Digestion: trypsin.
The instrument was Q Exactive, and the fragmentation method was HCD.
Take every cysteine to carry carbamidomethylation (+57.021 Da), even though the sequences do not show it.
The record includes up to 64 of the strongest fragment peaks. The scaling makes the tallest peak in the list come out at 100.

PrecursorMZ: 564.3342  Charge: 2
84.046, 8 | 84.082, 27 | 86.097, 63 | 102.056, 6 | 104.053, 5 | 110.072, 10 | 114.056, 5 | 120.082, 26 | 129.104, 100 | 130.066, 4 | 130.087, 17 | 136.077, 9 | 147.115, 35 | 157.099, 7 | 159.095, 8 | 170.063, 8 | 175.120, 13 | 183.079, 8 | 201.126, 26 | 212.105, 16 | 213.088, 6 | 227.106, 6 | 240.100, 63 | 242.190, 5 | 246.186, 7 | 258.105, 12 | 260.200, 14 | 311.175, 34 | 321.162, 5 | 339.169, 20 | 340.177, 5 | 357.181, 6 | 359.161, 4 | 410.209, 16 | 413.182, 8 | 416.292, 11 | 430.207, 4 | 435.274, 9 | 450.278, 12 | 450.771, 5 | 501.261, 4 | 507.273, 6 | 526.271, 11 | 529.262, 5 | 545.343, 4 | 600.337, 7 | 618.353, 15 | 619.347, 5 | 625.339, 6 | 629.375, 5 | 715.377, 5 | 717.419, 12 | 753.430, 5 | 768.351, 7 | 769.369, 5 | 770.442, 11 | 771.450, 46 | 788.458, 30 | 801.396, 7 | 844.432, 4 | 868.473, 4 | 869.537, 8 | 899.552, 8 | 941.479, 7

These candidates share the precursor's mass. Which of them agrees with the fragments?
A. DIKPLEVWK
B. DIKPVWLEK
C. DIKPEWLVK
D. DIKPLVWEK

C
Matching b and y ions: 4 for A, 4 for B, 6 for C and 4 for D.

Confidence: 99%
Annotated peaks: imm. E-18 = 84.046; imm. K-17 = 84.082; imm. L/I = 86.097; imm. E = 102.056; y1-18 = 129.104; y1-17 = 130.087; y1 = 147.115; imm. W = 159.095; a2 = 201.126; y2 = 246.186; y7^2 = 450.278; int. PEWL = 526.271; y4 = 545.343; int. PEWLV = 625.339; y6-18 = 753.430; y6 = 771.450; y7 = 899.552